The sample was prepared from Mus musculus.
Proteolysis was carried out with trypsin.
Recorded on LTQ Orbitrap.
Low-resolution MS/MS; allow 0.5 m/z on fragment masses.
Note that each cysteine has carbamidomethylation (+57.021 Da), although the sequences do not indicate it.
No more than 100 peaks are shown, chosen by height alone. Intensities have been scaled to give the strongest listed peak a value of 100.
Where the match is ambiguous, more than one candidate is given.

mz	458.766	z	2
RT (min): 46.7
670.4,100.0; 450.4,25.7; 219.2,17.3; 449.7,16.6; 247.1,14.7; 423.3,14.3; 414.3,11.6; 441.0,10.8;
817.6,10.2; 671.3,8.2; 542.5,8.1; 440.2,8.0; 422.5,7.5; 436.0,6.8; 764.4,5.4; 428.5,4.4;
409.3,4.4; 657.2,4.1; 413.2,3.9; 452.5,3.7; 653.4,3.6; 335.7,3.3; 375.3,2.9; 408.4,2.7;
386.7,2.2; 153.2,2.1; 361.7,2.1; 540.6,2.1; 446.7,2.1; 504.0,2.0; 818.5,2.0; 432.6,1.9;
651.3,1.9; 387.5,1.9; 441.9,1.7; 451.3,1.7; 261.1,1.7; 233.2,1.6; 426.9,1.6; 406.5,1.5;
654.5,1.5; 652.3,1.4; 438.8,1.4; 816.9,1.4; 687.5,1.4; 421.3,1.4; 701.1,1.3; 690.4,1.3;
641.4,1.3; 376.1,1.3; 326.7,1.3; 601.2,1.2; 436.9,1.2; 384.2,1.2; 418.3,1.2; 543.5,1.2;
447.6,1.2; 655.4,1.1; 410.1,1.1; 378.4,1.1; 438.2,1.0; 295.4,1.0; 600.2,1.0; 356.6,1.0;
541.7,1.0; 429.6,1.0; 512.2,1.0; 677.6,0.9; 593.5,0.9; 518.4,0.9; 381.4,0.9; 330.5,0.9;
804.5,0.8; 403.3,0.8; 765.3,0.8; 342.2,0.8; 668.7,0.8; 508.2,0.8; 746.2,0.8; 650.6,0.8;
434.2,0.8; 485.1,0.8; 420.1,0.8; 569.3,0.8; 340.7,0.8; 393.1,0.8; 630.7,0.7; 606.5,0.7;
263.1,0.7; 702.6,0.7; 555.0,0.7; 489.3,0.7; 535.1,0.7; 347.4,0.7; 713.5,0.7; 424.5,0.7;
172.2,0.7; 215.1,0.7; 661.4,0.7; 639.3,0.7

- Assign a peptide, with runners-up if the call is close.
  VFQEFIK(+6)
Confidence: confident, 99%
Runners-up: none close

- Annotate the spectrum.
  670.4 y5, 219.2 a2, 449.7 prec-H2O²⁺, 247.1 b2, 817.6 y6, 671.3 y5 isotope, 542.5 y4, 764.4 b6, 409.3 y6²⁺, 413.2 y3, 653.4 y5-NH3, 335.7 y5²⁺, 375.3 b3, 153.2 y1, 818.5 y6 isotope, 654.5 y5-NH3 isotope, 543.5 y4 isotope, 765.3 b6 isotope

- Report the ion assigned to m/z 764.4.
  m/z 764.4 = b6; the first 6 residues (VFQEFI), charge 1+.

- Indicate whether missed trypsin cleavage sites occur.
  The peptide contains none.